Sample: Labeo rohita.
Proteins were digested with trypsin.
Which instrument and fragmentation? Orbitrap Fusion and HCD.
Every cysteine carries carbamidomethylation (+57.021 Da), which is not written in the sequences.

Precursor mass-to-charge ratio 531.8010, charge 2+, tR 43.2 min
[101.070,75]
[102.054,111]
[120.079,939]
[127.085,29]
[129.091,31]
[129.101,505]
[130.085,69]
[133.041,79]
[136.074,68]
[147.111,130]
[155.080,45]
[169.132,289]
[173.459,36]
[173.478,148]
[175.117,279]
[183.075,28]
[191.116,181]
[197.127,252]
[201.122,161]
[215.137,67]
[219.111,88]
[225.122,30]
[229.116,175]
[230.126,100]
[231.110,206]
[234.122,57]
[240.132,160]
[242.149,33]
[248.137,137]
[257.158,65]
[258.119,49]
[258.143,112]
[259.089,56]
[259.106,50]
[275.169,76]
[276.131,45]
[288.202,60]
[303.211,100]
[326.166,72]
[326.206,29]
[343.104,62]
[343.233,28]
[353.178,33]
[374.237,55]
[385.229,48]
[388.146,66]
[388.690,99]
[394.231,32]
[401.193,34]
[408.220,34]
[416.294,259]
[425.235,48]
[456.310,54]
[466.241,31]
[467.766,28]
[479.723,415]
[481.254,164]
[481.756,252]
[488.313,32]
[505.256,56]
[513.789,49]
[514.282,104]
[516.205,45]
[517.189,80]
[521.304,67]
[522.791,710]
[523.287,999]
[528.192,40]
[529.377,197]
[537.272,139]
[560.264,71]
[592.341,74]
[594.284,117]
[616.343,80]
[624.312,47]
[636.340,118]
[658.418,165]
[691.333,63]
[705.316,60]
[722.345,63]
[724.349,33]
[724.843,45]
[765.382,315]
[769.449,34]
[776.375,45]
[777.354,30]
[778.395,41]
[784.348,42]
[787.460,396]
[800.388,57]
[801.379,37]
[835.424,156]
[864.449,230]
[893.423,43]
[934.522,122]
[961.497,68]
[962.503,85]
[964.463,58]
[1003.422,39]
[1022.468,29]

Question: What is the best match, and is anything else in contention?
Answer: QFEEILKR
Reliability: confident, 99%
Competing matches: none found

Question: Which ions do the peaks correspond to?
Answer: 101.070 [a1] | 102.054 [Imm-E] | 120.079 [Imm-F] | 175.117 [y1] | 248.137 [a2] | 258.119 [b2-H2O] | 259.106 [b2-NH3] | 276.131 [b2] | 303.211 [y2] | 385.229 [y6-H2O 2+] | 388.146 [b3-NH3] | 394.231 [y6 2+] | 416.294 [y3] | 467.766 [y7 2+] | 516.205 [b4-H2O] | 517.189 [b4-NH3] | 522.791 [precursor-H2O 2+] | 523.287 [precursor-NH3 2+] | 529.377 [y4] | 658.418 [y5] | 769.449 [y6-H2O] | 787.460 [y6] | 934.522 [y7]
Probable co-eluting peptide: VPVEVAYQR (2+, m/z 530.79): 197.127 [b2] | 425.235 [b4] | 537.272 [y4] | 636.340 [y5] | 765.382 [y6] | 864.449 [y7] | 961.497 [y8]